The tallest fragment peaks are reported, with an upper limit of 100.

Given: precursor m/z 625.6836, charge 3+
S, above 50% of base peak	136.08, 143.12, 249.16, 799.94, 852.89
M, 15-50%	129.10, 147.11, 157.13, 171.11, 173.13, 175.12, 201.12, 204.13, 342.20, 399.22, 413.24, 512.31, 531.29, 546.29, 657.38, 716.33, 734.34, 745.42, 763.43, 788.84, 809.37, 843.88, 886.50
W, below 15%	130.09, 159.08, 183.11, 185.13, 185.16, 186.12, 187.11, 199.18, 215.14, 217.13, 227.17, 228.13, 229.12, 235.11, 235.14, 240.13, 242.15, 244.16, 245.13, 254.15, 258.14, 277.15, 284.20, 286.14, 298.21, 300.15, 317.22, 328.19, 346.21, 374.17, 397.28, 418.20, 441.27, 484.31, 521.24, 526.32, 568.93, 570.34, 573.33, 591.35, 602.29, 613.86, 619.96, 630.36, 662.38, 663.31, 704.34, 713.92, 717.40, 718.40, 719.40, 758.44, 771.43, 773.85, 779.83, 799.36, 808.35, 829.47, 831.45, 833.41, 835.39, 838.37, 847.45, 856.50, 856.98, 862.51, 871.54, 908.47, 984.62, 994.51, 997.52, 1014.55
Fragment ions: 129.10 -> y1-H2O, 130.09 -> y1-NH3, 136.08 -> Imm-Y, 147.11 -> y1, 249.16 -> a2, 258.14 -> y2-NH3, 277.15 -> b2, 286.14 -> int(LGD), 346.21 -> y3, 399.22 -> int(LGDL), 573.33 -> y5, 613.86 -> y11 2+, 657.38 -> y12 2+, 713.92 -> y13 2+, 758.44 -> y6, 771.43 -> y14 2+, 799.94 -> y15 2+, 856.50 -> y16 2+, 871.54 -> y7, 984.62 -> y8
Peptide matches:
1. YLGDLSGGQILK[+57.0215]NIAQK (70%)
Neutral mass: 1874.029 Da

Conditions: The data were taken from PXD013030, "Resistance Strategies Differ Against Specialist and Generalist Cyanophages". The protease here was trypsin. Fragmentation: HCD; instrument: Q Exactive.